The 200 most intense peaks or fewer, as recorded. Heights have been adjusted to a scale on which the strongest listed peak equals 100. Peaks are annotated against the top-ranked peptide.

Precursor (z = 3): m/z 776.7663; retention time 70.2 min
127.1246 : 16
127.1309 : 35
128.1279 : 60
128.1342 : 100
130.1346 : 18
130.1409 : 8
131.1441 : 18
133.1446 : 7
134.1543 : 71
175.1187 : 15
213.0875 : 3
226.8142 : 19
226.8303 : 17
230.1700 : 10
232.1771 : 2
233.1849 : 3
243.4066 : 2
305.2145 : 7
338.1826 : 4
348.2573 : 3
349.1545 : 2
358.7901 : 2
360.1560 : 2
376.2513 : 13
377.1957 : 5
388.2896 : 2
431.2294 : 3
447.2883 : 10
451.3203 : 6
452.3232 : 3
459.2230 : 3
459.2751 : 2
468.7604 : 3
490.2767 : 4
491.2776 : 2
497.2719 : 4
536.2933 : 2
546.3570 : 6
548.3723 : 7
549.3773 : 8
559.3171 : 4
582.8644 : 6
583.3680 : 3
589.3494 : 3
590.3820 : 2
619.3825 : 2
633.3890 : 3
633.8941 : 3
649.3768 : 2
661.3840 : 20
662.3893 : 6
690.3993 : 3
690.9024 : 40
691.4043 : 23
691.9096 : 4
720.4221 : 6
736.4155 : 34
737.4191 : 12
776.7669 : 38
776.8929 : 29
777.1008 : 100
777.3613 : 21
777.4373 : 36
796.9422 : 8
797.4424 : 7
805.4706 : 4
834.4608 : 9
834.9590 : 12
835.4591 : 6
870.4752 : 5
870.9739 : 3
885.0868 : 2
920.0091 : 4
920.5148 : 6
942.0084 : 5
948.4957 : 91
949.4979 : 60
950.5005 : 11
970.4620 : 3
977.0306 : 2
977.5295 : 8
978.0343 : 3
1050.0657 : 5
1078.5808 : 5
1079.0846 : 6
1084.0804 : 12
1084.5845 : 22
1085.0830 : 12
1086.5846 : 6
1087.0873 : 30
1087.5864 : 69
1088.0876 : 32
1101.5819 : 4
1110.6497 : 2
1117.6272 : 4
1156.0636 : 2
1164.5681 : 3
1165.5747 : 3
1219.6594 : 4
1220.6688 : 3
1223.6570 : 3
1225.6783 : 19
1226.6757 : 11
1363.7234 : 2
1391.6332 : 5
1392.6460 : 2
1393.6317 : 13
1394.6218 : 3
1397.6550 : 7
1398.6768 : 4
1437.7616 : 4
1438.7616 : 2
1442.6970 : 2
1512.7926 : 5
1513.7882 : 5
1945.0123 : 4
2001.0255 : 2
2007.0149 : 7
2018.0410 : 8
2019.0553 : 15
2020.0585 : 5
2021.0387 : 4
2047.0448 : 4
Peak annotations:
  175.12 y1
  377.20 y3
  490.28 y4
  589.35 y5
  736.42 y6
  948.50 y8
  1164.57 y10
  834.46 y12^2+
  977.03 y15^2+
  376.25 b1
  447.29 b2
  546.36 b3
  661.38 b4
  582.86 b6^2+
  633.39 b7^2+
  690.90 b8^2+
  796.94 b10^2+
  870.48 b11^2+
  920.01 b12^2+
  348.26 a1
  776.77 parent^3+
  360.16 PDF internal
  459.22 PDFV internal
  720.42 DAK[TMTpro]T internal
  305.21 intact tag
  127.12 reporter ion
  127.13 reporter ion
  128.13 reporter ion
  128.13 reporter ion
  130.13 reporter ion
  130.14 reporter ion
  131.14 reporter ion
  133.14 reporter ion
  134.15 reporter ion
  491.28 y4 M+1
  583.37 b6^2+ M+1
  633.89 b7^2+ M+1
  662.39 b4 M+1
  691.40 b8^2+ M+1
  691.91 b8^2+ M+2
  737.42 y6 M+1
  777.10 parent^3+ M+1
  777.44 parent^3+ M+2
  797.44 b10^2+ M+1
  834.96 y12^2+ M+1
  835.46 y12^2+ M+2
  870.97 b11^2+ M+1
  920.51 b12^2+ M+1
  949.50 y8 M+1
  950.50 y8 M+2
  1165.57 y10 M+1
Hits:
* [TMTpro]-AAVDAK[TMTpro]TDPDFVIMAR (secure, 99%)
Molecular formula: C91[13C]14H172N22[15N]4O30S | Theoretical neutral mass: 2327.2804 Da | Precursor mass error: -1.4 ppm | Intensity explained: 64% | Observed mass: 2327.277 Da

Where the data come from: Digested with trypsin. Data acquired on Orbitrap Fusion Lumos.